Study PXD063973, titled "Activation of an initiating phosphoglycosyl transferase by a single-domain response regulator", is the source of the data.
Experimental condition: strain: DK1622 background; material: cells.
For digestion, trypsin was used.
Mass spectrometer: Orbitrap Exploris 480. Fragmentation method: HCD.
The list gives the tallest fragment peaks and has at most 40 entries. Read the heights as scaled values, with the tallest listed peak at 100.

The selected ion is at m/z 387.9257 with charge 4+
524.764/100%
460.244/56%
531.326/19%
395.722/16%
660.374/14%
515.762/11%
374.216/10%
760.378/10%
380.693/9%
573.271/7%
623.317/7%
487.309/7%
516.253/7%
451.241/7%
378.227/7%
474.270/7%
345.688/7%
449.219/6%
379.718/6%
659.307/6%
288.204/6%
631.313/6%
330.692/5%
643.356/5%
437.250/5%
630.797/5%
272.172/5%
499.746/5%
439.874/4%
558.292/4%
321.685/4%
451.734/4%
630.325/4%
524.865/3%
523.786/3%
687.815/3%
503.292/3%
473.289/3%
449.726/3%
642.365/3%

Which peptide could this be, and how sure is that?
SSGGDFTHHADYVR 0.99

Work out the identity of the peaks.
y6 760.378; y6(2+) 380.693; y9(2+) 573.271; y5 623.317; y7(2+) 449.219; y11(2+) 659.307; y3 437.250; y10(2+) 630.797; y8(2+) 499.746; y11(3+) 439.874; y12(2+) 687.815

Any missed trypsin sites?
The peptide contains none.

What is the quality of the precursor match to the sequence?
Error -1.0 ppm vs. calculated m/z 387.9261.

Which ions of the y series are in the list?
y3, y5, y6, y7, y8, y9, y10, y11 and y12.

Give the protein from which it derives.
Sigma-54 dependent transcriptional regulator, Fis family (MXAN_5041, Q1D2C7), residues 145 to 158.